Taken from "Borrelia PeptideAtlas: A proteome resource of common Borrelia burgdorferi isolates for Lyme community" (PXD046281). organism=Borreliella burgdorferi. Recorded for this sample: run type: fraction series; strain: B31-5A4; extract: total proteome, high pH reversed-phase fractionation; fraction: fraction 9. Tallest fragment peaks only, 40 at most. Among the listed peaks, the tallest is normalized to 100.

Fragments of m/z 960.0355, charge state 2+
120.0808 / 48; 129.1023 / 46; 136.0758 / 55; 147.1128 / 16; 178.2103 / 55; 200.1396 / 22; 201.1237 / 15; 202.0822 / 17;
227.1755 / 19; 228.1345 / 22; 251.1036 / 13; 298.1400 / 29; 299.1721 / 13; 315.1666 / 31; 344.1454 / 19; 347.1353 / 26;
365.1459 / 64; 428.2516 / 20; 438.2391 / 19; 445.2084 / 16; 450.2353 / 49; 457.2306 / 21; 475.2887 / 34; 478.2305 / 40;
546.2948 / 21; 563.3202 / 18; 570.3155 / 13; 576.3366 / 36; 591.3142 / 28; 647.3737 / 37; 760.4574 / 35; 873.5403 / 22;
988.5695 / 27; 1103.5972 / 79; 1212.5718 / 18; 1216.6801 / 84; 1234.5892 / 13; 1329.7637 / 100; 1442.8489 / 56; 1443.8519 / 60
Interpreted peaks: none made
Best match: no confident match